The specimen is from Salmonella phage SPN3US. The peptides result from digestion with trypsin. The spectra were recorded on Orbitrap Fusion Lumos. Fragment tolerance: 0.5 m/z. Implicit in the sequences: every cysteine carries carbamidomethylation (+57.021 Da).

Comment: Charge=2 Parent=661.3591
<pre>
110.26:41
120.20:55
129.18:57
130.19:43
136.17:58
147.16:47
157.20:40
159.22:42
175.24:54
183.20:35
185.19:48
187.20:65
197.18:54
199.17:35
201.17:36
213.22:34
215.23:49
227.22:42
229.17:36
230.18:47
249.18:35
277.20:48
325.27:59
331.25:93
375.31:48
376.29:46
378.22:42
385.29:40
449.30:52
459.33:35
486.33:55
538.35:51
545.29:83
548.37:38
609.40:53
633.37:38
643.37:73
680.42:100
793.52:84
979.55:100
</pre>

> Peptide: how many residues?
11 residues.

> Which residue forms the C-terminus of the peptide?
K = lysine.

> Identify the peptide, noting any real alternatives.
ITQWLAAYVEK
Probability: 99%
Other possibilities: none found

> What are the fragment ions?
129.18 y1-18, 136.17 Imm-Y, 147.16 y1, 159.22 Imm-W, 187.20 a2, 197.18 b2-18, 215.23 b2, 325.27 b3-18, 375.31 y3, 538.35 y4, 609.40 y5, 680.42 y6, 793.52 y7, 979.55 y8

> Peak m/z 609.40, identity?
m/z 609.40 is labelled y5, which refers to the last 5 residues (AYVEK), charge 1+.

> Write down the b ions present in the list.
b2.